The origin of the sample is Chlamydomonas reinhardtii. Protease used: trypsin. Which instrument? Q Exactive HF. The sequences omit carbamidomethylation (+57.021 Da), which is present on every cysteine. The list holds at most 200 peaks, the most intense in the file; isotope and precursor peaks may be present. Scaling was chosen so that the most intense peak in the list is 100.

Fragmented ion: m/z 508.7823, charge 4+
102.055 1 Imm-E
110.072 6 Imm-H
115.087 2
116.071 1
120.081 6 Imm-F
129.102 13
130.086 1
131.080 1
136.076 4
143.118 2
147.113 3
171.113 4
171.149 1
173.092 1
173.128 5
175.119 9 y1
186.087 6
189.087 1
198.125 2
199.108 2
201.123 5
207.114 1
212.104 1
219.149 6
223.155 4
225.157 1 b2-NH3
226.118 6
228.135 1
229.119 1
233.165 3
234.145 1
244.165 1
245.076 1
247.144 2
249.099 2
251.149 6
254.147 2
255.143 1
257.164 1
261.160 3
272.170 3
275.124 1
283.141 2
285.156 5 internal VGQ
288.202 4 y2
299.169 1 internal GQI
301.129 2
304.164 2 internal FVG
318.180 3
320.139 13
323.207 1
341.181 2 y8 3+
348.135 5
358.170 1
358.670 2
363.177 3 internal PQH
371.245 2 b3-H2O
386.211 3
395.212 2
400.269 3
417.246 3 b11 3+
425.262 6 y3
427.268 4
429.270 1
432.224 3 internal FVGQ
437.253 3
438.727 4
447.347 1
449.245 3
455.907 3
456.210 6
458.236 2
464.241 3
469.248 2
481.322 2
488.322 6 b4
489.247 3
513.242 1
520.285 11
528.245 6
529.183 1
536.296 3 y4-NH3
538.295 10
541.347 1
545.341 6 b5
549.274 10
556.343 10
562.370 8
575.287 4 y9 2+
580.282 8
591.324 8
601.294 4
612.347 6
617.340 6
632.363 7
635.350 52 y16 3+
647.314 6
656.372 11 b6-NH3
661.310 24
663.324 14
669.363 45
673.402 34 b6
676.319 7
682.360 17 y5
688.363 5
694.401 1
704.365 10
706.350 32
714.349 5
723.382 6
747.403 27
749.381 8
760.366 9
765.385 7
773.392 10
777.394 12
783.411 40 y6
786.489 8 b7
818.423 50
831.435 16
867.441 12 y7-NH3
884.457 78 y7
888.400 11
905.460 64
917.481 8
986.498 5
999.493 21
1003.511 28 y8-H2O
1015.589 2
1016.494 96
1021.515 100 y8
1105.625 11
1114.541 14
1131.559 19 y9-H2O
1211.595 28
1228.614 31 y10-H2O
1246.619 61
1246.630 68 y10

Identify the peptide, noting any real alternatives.
KLFVGQIPQHTTEQHIR
Est. probability: 99%
Lower-ranked matches: nothing close